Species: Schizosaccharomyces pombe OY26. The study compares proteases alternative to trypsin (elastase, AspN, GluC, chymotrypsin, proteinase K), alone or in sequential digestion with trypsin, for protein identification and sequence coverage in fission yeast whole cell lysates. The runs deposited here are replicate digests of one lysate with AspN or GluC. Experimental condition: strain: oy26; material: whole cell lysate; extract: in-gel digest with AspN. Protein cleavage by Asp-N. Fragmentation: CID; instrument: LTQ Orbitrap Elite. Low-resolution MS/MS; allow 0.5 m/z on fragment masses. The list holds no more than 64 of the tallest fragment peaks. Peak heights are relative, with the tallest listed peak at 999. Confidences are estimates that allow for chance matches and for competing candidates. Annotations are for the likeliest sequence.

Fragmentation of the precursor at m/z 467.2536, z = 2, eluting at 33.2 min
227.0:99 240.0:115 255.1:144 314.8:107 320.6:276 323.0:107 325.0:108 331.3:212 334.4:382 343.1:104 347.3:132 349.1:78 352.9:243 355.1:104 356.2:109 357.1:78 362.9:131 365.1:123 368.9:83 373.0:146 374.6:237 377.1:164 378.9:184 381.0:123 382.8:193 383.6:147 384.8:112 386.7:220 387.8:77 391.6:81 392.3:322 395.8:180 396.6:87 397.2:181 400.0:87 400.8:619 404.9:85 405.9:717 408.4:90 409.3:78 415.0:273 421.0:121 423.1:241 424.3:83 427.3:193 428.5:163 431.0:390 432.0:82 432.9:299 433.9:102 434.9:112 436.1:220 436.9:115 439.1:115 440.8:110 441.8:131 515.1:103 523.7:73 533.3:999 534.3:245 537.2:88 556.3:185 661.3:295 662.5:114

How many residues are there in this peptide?
Residue count: 8.

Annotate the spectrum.
| m/z | ion |
|---|---|
| 255.1 | b2-H2O+ |
| 533.3 | y5+ |
| 534.3 | y5+ M+1 |
| 661.3 | y6+ |

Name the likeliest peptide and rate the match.
[+42.0106]-TEKARTVS
ID confidence: 99%
Other candidates: nothing close

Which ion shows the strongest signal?
At m/z 533.3 the ion is y5+, which denotes the last 5 residues (ARTVS), charge 1+.

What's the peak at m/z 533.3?
The ion y5+ accounts for m/z 533.3: the last 5 residues (ARTVS), charge 1+.